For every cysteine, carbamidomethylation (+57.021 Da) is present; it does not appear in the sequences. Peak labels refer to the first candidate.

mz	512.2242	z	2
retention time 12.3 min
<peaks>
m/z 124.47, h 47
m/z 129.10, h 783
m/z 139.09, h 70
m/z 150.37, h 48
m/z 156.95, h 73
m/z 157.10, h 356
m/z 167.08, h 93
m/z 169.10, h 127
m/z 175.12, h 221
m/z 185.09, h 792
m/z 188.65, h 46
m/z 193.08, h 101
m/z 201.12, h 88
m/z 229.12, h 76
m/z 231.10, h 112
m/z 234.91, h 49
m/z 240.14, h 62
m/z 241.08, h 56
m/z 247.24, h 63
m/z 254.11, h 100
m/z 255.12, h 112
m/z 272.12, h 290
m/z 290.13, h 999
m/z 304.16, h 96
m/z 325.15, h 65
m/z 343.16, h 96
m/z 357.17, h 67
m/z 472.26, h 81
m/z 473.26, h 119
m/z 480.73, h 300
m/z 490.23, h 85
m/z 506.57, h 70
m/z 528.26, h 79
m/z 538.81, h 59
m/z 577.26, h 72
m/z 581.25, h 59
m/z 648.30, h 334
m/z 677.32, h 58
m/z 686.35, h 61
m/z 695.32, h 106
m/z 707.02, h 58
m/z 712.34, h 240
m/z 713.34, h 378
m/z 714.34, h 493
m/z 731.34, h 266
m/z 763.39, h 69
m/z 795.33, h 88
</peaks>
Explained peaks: 648.30 y6+ | 175.12 y1+ | 304.16 y2+ | 201.12 a2+ | 795.33 y7+ | 490.23 y4+ | 229.12 b2+ | 577.26 y5+
Sequence: VEM(+15.99)ASGEER [90%]
PTMs: oxidation on M3 | Elemental formula: C39H66N12O18S | Calculated monoisotopic mass: 1022.4339 Da | Intensity explained: 13% | Bonds covered: 6 of 8 | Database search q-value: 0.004 | Protein: Microtubule-associated protein 4 (MAP4, P36225) | Protein's organism: Bos taurus | Observed mass: 1022.434 Da

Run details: The biological source of the sample is Bos taurus. Sample conditions: material: lens cortex (laser capture microdissected). enzyme=trypsin. The instrument was Q Exactive Plus, and the fragmentation method was HCD.